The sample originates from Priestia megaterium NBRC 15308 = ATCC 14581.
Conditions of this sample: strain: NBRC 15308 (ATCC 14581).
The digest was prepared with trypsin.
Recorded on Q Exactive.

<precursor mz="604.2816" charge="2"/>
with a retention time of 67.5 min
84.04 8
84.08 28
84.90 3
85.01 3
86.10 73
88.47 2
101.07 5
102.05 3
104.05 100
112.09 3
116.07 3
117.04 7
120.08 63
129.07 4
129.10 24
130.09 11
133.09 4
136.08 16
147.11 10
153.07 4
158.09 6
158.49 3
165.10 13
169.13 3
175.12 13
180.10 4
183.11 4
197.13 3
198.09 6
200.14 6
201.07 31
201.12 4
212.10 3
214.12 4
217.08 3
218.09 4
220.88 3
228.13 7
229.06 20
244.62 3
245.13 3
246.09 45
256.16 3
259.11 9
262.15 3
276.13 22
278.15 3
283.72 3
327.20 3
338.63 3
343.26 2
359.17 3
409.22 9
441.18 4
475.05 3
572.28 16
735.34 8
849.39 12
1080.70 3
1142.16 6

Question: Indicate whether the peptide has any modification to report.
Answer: None.

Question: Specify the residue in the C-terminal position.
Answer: R, arginine.

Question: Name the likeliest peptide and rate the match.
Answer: MNINYYFSR
Certainty: very strong
Not ruled out: none

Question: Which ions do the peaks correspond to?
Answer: immonium L/I at 86.10; immonium M at 104.05; immonium R-NH3 at 112.09; immonium F at 120.08; immonium Y at 136.08; y1-NH3 at 158.09; y1 at 175.12; internal-NI-CO at 200.14; a2 at 218.09; internal-NI at 228.13; b2-NH3 at 229.06; y2-NH3 at 245.13; b2 at 246.09; y2 at 262.15; b3 at 359.17; y3 at 409.22; y4 at 572.28; y5 at 735.34; y6 at 849.39

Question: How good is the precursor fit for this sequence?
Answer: -0.4 ppm, based on a calculated m/z of 604.2819.

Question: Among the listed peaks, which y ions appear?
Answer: y1, y2, y3, y4, y5 and y6.

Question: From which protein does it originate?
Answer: N-acetyltransferase family protein (BG04_3052, A0A0B6AZ80), residues 1 to 9.

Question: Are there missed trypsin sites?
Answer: Missed sites: 0.